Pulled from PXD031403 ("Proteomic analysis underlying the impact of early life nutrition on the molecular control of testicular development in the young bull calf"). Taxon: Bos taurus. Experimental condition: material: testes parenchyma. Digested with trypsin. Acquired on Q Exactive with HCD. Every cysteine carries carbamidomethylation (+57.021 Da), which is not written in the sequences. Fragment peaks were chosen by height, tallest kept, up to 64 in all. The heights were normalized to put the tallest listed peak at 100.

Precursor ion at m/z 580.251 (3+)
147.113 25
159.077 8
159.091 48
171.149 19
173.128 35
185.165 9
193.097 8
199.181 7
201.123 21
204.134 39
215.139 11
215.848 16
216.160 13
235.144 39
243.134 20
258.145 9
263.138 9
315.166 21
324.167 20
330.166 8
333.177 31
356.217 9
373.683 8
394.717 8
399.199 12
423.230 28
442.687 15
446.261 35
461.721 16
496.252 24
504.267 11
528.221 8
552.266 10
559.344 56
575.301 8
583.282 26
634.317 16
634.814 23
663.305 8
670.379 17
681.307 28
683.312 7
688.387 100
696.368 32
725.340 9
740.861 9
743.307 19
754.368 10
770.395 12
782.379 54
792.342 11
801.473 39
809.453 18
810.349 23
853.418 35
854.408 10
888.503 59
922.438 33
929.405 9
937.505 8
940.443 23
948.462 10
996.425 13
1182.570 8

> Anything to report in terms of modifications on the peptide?
No modifications to list.

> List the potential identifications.
GGFHESQWEEEFEK (prob. 99%)

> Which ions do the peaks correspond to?
147.113 y1+, 159.091 imm. W, 258.145 y2-H2O+, 423.230 y3+, 528.221 b5+, 552.266 y4+, 663.305 y5-H2O+, 681.307 y5+, 743.307 b7+, 792.342 y6-H2O+, 810.349 y6+, 929.405 b8+, 996.425 y7+
Probable second peptide in the scan: VSHVSTGGGASLELLEGK, 3+, precursor 580.98. Ions: 204.134 y2+, 324.167 b3+, 333.177 y3+, 446.261 y4+, 559.344 y5+, 688.387 y6+, 782.379 b9+, 801.473 y7+, 853.418 b10+, 888.503 y8+, 940.443 b11+, 1182.570 b13+